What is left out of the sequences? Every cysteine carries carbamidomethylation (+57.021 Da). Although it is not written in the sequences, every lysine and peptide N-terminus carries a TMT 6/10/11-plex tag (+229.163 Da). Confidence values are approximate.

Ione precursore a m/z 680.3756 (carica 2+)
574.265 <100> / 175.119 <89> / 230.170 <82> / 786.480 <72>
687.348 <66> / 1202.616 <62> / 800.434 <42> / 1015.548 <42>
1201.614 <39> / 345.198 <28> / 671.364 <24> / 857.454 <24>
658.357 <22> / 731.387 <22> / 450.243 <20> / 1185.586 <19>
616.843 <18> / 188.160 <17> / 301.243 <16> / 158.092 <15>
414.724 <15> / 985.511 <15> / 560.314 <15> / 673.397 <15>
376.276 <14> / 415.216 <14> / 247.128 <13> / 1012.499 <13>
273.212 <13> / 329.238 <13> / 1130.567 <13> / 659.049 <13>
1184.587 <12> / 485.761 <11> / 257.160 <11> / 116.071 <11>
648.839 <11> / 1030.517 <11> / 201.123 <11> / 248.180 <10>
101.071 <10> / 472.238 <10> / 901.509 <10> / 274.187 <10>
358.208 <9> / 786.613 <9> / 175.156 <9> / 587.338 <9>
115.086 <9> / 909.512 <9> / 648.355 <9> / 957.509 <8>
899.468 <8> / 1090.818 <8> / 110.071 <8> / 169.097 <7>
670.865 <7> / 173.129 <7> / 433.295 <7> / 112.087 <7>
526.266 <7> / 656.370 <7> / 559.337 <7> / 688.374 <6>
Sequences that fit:
#1 DNDLIGQTVR (very strong)
Modified residues: only the fixed ones
Elemental formula: C54[13C]4H99N16[15N]O20
Calculated mass: 1358.7357 Da
Share of listed intensity explained: 56%
Cleavages seen: 9 of 9
Matched peaks:
574.265 b3
175.119 y1
230.170 intact tag
786.480 y7
687.348 b4
800.434 b5
1015.548 y9
345.198 b1
671.364 parent-H2O++
857.454 b6
158.092 y1-NH3
985.511 b7
560.314 y5
673.397 y6
257.160 y2-NH3
201.123 internal-TV
101.071 Q immonium
901.509 y8
274.187 y2
358.208 y3-NH3
173.129 internal-TV-CO
112.087 R-NH3 immonium
656.370 y6-NH3

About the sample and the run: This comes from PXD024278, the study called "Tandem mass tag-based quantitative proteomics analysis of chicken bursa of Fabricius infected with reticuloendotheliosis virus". Source organism: Gallus gallus. Experimental condition: strain: specific-pathogen-free chicken; material: bursa of Fabricius; fraction: 5. Proteins were subjected to digestion with trypsin. Acquired on Q Exactive Plus with HCD.